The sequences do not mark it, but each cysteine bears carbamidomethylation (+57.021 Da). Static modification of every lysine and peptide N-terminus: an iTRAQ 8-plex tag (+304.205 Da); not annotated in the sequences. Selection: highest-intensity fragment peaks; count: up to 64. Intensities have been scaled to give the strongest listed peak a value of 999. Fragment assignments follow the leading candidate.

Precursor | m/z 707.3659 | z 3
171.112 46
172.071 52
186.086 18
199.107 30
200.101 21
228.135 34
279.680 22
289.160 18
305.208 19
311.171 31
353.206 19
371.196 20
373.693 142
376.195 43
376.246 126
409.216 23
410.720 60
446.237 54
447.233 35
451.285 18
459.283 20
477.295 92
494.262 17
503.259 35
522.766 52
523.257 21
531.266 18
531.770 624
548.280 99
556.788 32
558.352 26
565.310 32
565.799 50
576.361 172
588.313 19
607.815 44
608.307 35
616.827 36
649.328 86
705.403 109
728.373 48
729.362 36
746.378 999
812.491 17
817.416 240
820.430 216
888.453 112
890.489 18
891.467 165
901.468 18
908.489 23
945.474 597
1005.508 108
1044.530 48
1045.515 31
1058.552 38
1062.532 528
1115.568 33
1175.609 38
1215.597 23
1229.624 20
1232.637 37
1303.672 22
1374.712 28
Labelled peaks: internal GL at 171.112, internal NG at 172.071, internal AN at 186.086, internal PT at 199.107, internal GAA at 200.101, internal GLG at 228.135, y3 at 289.160, y8(2+) at 373.693, y4 at 376.195, b1 at 376.246, y9(2+) at 409.216, y5 at 447.233, b2-18 at 459.283, b2 at 477.295, y6 at 548.280, b3-18 at 558.352, b3 at 576.361, y7 at 649.328, b4 at 705.403, y8-18 at 728.373, y8-17 at 729.362, y8 at 746.378, y9 at 817.416, b5 at 820.430, y10 at 888.453, b6 at 891.467, y11 at 945.474, b7 at 1005.508, b8-18 at 1044.530, b8-17 at 1045.515, y12 at 1058.552, b8 at 1062.532, y13 at 1115.568, b9 at 1175.609, b10-17 at 1215.597, y14 at 1229.624, b10 at 1232.637, b11 at 1303.672, b12 at 1374.712
Top candidate: ATVEDANGLGAAPTTASGGR
Estimated probability: 99%
Calculated monoisotopic mass: 2119.0812 Da
Bonds covered: 17 of 19
Precursor neutral mass: 2119.076 Da
Stretches of unproven order: G18-R20

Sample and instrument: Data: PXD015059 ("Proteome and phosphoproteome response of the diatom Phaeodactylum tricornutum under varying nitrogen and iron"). The biological material was derived from Phaeodactylum tricornutum. Recorded for this sample: material: cells. Digested with trypsin. For these measurements the instrument was LTQ Orbitrap Velos.